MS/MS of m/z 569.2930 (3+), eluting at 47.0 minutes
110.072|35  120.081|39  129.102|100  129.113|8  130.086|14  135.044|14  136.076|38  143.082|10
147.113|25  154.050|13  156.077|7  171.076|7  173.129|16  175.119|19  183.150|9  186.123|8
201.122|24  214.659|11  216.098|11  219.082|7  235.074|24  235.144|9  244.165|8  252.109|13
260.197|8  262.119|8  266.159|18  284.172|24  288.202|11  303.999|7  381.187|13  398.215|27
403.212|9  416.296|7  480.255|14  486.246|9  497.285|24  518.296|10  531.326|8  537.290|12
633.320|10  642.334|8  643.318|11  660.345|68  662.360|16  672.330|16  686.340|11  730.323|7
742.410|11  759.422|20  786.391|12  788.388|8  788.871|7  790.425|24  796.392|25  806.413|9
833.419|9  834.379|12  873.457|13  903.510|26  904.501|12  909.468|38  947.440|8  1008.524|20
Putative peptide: LSQKDNFNVYVNHK - secure
Mods: none; Molecular formula: C76H116N22O23; Calculated monoisotopic mass: 1704.8584 Da; Precursor error: -0.7 ppm; Cleavages seen: 9 of 13; Species: Helicobacter cinaedi; Measured neutral mass: 1704.857 Da
Fragment matches: 110.072: H immonium, 120.081: F immonium, 129.102: y1-H2O, 130.086: y1-NH3, 136.076: Y immonium, 147.113: y1, 173.129: a2, 201.122: b2, 216.098: int(SQ), 252.109: int(NH), 262.119: int(NF), 266.159: y2-H2O, 284.172: y2, 381.187: y3-NH3, 398.215: y3, 480.255: y4-NH3, 497.285: y4, 643.318: y5-NH3, 660.345: y5, 686.340: b6, 759.422: y6, 788.388: y13-NH3^2, 833.419: b7, 873.457: y7, 947.440: b8

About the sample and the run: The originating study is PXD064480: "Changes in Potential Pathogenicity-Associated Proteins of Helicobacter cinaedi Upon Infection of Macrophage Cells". The sample originates from Helicobacter cinaedi CCUG 18818 = ATCC BAA-847. Recorded for this sample: strain: ATCC BAA-847. Proteolytic enzyme: trypsin. What were the spectra measured on? Q Exactive HF.